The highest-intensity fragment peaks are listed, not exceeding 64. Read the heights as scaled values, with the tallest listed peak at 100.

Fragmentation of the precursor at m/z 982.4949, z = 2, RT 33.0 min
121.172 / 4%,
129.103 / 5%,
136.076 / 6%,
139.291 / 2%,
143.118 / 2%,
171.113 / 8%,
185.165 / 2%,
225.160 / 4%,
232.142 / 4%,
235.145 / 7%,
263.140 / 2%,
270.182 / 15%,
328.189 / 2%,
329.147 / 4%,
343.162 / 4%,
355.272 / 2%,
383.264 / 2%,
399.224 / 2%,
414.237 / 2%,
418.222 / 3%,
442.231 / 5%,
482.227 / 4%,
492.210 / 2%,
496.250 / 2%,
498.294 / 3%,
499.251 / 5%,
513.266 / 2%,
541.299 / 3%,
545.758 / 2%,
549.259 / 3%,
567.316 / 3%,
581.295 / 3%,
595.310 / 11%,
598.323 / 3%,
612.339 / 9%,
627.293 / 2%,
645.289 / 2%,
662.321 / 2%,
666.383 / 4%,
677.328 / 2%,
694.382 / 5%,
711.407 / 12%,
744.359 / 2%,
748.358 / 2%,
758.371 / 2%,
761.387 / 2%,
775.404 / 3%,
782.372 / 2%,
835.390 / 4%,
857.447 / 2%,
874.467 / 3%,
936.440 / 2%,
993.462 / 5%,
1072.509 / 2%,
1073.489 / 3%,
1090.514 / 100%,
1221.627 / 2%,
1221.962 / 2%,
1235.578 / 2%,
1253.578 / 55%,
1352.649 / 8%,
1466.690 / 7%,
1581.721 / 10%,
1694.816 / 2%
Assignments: 232.142 (y2+), 418.222 (y3+), 549.259 (y4+), 677.328 (y5+), 748.358 (y6+), 835.390 (y7+), 936.440 (y8+), 993.462 (y9+), 1090.514 (y10+), 545.758 (y10++), 1253.578 (y11+), 627.293 (y11++), 1352.649 (y12+), 1466.690 (y13+), 1581.721 (y14+), 1694.816 (y15+), 171.113 (b2+), 270.182 (b3+), 383.264 (b4+), 498.294 (b5+), 612.339 (b6+), 711.407 (b7+), 874.467 (b8+), 1072.509 (y10-H2O+), 1073.489 (y10-NH3+), 1235.578 (y11-H2O+), 595.310 (b6-NH3+), 694.382 (b7-NH3+), 857.447 (b8-NH3+), 143.118 (a2+), 355.272 (a4+), 235.145 (int(VY-CO)), 263.140 (int(VY)), 328.189 (int(VID)), 329.147 (int(DNV)), 343.162 (int(IDN)), 399.224 (int(AVID)), 442.231 (int(VIDN)), 492.210 (int(DNVY)), 136.076 (imm(Y))
Hits: {"VAVIDNVYPGTSAQMWGR": "99%"}
PTMs: none
Formula: C87H134N24O26S
Monoisotopic mass: 1962.9622 Da
Precursor error: +6.6 ppm
Explained intensity: 83%
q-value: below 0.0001
Observed mass: 1962.975 Da

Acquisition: The study's record names Nitratidesulfovibrio vulgaris str. Hildenborough and Methanococcus maripaludis S2. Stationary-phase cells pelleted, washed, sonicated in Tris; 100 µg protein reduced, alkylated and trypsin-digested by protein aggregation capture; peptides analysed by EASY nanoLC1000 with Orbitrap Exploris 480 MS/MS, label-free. Sample details: material: whole cells; medium: CCMA medium, anaerobic, 37 °C; time: stationary phase. The enzyme used for digestion was trypsin. Mass spectrometer Orbitrap Exploris 480, fragmentation HCD.